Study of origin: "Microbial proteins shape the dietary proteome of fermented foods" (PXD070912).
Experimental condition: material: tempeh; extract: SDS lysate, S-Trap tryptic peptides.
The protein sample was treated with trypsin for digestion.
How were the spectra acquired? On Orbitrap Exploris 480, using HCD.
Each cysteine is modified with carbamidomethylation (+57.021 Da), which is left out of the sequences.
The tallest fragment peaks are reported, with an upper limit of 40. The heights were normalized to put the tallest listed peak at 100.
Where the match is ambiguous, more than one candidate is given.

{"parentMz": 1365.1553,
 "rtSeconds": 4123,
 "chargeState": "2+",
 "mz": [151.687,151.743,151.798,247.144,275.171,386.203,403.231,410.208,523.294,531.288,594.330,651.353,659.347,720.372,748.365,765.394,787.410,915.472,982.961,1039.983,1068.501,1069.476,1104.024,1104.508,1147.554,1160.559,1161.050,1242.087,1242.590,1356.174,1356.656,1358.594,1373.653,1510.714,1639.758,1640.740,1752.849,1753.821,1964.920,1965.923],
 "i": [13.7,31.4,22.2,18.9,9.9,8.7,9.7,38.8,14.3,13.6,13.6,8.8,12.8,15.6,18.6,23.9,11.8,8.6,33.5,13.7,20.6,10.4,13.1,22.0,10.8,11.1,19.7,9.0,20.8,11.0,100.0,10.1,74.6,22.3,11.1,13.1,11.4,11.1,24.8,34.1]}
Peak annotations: b12+ (1356.656); y11+ (1373.653); b3+ (410.208); y16+ M+1 (1965.923); y16++ (982.961); y16+ (1964.920); b7+ (765.394); y12+ (1510.714); y21++ M+1 (1242.590); y18++ (1068.501); b2+ (247.144); b7-NH3+ (748.365); b4+ (523.294); y17++ (1039.983); b5+ (594.330); y4+ (531.288); y19++ (1104.024); y5+ (659.347); y6+ (787.410); y14+ (1752.849); y20++ (1160.559); y13+ (1639.758); y9+ (1147.554); y2+ (275.171); y3+ (403.231); y21++ (1242.087); b6+ (651.353); y3-NH3+ (386.203); y7+ (915.472)
Possible sequences:
* VFYLAGNPDIEHPETMQQQQQQK (confident, 99%)
PTMs: none; Elemental formula: C119H181N33O39S; Bonds covered: 17 of 22; Precursor neutral mass: 2728.296 Da